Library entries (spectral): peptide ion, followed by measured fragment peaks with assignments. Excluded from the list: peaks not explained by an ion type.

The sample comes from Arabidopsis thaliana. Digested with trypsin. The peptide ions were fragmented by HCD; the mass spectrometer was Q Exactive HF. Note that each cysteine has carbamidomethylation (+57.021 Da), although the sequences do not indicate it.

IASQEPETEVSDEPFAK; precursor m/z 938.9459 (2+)
101.072|0.06 (imm(Q));
147.113|0.04 (y1);
157.134|0.09 (a2);
185.129|0.19 (b2);
198.088|0.04 (internal SQ-H2O);
216.098|0.30 (internal SQ);
218.150|0.05 (y2);
227.103|0.03 (internal EP);
230.113|0.02 (internal QE-CO);
258.109|0.12 (internal QE);
269.124|0.03 (internal ASQ-H2O);
272.161|0.05 (b3);
287.137|0.06 (internal ASQ);
327.131|0.03 (internal SQE-H2O);
345.141|0.27 (internal SQE);
382.208|0.10 (b4-H2O);
400.218|0.10 (b4);
416.177|0.30 (internal ASQE);
457.192|0.02 (internal EPET);
462.271|0.28 (y4);
501.267|0.11 (a5);
511.252|0.10 (y9++);
512.241|0.06 (b5-NH3);
529.261|0.31 (b5);
573.305|0.04 (y5-H2O);
591.315|0.14 (y5);
665.816|0.02 (y12-H2O++);
674.820|0.11 (y12++);
706.340|0.04 (y6);
793.372|0.18 (y7);
892.437|0.12 (y8);
1021.488|0.09 (y9);
1122.537|0.09 (y10);
1251.586|0.03 (y11);
1330.618|0.04 (y12-H2O);
1348.628|1.00 (y12);
1459.663|0.04 (y13-H2O);
1477.682|0.14 (y13)
Confidence in the match: very strong

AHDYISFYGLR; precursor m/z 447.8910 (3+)
110.072|0.38 (imm(H));
120.081|1.00 (imm(F));
136.076|0.68 (imm(Y));
175.119|0.20 (y1);
324.132|0.18 (b3);
345.225|0.67 (y3);
487.196|0.41 (b4);
508.287|0.95 (y4);
655.357|0.20 (y5);
669.295|0.11 (b6-H2O);
742.391|0.21 (y6)
Confidence in the match: very strong